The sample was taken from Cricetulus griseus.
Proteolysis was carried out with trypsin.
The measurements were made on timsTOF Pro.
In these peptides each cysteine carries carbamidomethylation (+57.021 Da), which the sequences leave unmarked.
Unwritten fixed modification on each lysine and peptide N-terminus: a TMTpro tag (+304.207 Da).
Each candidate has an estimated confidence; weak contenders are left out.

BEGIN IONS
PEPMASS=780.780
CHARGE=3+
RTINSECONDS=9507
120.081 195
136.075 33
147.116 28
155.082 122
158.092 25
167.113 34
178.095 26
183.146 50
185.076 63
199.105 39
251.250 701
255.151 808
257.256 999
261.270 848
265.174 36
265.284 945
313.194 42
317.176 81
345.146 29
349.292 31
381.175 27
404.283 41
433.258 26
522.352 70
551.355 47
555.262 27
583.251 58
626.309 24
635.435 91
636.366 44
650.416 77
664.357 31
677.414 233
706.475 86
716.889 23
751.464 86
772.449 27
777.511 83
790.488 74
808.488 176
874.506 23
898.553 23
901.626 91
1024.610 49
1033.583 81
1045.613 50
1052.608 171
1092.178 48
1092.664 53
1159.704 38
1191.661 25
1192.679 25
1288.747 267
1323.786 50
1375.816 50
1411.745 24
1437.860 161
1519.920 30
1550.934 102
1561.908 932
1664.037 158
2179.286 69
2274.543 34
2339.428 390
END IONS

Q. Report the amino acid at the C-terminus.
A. K (lysine).

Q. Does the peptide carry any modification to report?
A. Negative.

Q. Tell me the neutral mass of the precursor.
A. 2339.318 Da = 3 × (m/z − 1.00728).

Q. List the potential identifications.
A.
#1 VFVTGPFPPEGMAALAK (prob. 0.99)

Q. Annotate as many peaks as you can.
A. y2 at 522.352, y3 at 635.435, y4 at 706.475, y5 at 777.511, y9 at 1191.661, y10 at 1288.747, b1 at 404.283, b2 at 551.355, b3 at 650.416, b4 at 751.464, b5 at 808.488, b7 at 1052.608, b5-18 at 790.488, a7 at 1024.610, imm(F) at 120.081

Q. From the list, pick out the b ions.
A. b1, b2, b3, b4, b5 and b7.